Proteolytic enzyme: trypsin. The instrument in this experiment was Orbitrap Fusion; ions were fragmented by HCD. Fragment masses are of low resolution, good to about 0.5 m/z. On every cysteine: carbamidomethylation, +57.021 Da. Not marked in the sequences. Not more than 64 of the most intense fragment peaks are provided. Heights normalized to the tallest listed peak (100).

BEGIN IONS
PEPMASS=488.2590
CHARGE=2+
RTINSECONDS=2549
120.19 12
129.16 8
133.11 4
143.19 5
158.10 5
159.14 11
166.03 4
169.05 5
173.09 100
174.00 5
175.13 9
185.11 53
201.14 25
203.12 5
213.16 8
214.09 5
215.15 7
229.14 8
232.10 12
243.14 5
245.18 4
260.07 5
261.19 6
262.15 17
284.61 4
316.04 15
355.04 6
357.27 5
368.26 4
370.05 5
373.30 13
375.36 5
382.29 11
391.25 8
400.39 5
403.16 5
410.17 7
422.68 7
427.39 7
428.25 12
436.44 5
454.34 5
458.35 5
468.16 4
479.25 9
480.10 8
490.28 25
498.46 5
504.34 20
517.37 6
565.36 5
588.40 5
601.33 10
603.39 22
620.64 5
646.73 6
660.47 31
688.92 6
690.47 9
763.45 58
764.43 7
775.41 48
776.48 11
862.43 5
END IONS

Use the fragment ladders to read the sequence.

The precursor's neutral mass is 974.503 Da, given m/z 488.2590 and charge 2+.

y ions read from the C-terminal end; the starting point is water plus a proton (19.018):
y1 175.13: +156.11 = R
y2 262.15: +87.02 = S
y3 391.25: +129.10 = E
y4 490.28: +99.03 = V
y5 603.39: +113.11 = L/I
y6 660.47: +57.08 = G
y7 775.41: +114.94 = D
MH+ minus the last y ion: 200.10 = a gap, perhaps A + E, or L/I + S, or T + V

Starting from a proton (1.007), the b series reads from the N-terminus:
b2 201.14: +200.13 = a gap, perhaps A + E, or L/I + S, or T + V
b3 316.04: +114.90 = D

Result: [200.13]DGLVESR, incomplete where a mass is shown. L = Leu or Ile.

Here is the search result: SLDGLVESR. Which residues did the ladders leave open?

SL weighs 200.116, for the gap of 200.13.
The peptide's calculated mass is 974.503 Da.

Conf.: 99%
Assignments:
m/z 158.10: y1-NH3
m/z 173.09: a2
m/z 175.13: y1
m/z 201.14: b2
m/z 245.18: y2-NH3
m/z 262.15: y2
m/z 316.04: b3
m/z 373.30: b4 or y3-H2O
m/z 391.25: y3
m/z 468.16: b5-H2O
m/z 479.25: precursor-H2O^2
m/z 490.28: y4
m/z 603.39: y5
m/z 660.47: y6
m/z 775.41: y7
m/z 776.48: y7 iso1